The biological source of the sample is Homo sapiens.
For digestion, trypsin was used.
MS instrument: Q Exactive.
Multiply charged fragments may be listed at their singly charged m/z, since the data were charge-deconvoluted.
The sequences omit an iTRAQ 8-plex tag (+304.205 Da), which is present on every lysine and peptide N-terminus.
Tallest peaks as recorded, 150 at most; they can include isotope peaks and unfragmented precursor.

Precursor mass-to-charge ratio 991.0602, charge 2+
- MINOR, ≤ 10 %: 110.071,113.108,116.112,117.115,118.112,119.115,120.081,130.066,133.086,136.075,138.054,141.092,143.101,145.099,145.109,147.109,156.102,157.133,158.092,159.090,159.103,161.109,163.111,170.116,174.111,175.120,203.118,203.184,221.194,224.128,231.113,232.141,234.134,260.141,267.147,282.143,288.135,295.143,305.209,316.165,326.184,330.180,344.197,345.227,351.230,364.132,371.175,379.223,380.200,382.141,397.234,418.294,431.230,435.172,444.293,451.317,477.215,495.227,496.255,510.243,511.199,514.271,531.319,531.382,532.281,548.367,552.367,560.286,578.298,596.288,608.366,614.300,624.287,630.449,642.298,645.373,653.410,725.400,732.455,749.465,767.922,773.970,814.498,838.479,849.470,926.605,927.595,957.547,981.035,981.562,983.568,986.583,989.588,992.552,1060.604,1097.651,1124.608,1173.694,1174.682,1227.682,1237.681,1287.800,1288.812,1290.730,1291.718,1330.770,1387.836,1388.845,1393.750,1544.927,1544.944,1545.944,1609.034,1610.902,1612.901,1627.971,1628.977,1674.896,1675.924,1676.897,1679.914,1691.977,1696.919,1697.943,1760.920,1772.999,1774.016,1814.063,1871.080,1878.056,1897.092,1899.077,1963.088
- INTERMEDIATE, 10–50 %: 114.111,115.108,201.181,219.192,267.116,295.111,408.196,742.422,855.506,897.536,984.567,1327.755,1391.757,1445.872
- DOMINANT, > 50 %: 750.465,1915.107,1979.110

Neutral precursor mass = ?
By the relation M = (m/z − 1.00728) × 2, M is 1980.106 Da.

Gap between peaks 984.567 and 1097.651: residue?
Spacing 113.084 -> leucine or isoleucine (L/I), residue mass 113.084.

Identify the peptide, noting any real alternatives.
ERM[+15.9949]FLSFPTTK
Certainty: probable
Could also be: none close

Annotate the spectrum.
113.108 is reporter | 114.111 is reporter | 115.108 is reporter | 116.112 is reporter | 117.115 is reporter | 118.112 is reporter | 119.115 is reporter | 408.196 is int M[+15.9949]FL | 451.317 is y1 | 495.227 is int M[+15.9949]FLS | 552.367 is y2 | 653.410 is y3 | 732.455 is y4-H2O | 750.465 is y4 | 897.536 is y5 | 984.567 is y6 | 1097.651 is y7 | 1227.682 is y8-NH3 | 1327.755 is y9-CH4SO | 1391.757 is y9

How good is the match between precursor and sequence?
The expected m/z is 991.0555, making the error +4.8 ppm.

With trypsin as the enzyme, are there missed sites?
It contains 1, located after R2.

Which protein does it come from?
Hemoglobin subunit alpha (HBA1, P69905), residues 31 to 41; it is shared, with other genes numbering 1.

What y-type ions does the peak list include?
y1, y2, y3, y4, y5, y6, y7 and y9.